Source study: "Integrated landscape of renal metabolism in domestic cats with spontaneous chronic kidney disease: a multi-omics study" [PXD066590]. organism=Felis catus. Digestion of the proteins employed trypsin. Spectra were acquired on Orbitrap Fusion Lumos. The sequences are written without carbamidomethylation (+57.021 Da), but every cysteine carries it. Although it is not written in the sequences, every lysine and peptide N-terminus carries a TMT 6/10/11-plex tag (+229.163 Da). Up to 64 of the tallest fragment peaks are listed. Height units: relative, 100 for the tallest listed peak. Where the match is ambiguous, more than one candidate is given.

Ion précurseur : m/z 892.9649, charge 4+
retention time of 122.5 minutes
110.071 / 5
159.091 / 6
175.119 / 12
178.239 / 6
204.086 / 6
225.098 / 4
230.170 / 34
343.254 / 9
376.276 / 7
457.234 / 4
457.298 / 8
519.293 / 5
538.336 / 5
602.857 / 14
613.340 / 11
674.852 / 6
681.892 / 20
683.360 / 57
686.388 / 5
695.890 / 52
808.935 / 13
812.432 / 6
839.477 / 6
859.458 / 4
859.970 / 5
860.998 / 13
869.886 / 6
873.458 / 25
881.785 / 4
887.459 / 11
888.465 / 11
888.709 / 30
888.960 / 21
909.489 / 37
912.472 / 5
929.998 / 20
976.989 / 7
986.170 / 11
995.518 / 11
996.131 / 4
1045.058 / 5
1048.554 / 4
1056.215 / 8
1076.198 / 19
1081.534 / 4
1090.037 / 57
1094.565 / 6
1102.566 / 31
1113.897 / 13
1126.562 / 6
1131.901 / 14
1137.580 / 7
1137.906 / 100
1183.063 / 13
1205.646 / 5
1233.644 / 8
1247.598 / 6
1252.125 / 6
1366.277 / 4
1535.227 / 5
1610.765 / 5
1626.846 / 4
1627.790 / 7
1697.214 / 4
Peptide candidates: {"LNFNKEGEPEELMVDNWRPAQPLNNR": "almost certain"}
Molecular formula: C151[13C]8H248N42[15N]2O47S; Monoisotopic mass: 3567.8298 Da; Error: +0.2 ppm; Intensity explained: 65%; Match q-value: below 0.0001; Protein: Carbonic anhydrase (CA2, A0ABI7XXQ5); Taxon: Felis catus; Observed mass: 3567.830 Da; Order not fixed by the main ion series: F3-K5, G7-E8, P9-E10, N16-R18, A20-Q21, P22-L23
Peaks accounted for: 159.091 -> immonium W | 175.119 -> y1 | 230.170 -> cleaved tag | 343.254 -> b1 | 457.298 -> b2 | 538.336 -> b5(2+) | 602.857 -> b6(2+) | 613.340 -> y5 | 674.852 -> y11-NH3(2+) | 683.360 -> y11(2+) | 695.890 -> b8(2+) | 808.935 -> b10(2+) | 812.432 -> y7 | 873.458 -> b11(2+) | 887.459 -> b18(3+) | 888.465 -> p-H2O(4+) | 888.709 -> p-NH3(4+) | 888.960 -> p-NH3(4+)+i | 909.489 -> y8 | 912.472 -> y15(2+) | 929.998 -> b12(2+) | 976.989 -> y16(2+) | 986.170 -> b21(3+) | 995.518 -> b13(2+) | 1045.058 -> b14(2+) | 1048.554 -> y9-NH3 | 1056.215 -> b23(3+) | 1076.198 -> y25(3+) | 1090.037 -> y18(2+) | 1102.566 -> b15(2+) | 1183.063 -> y20(2+) | 1247.598 -> y21(2+)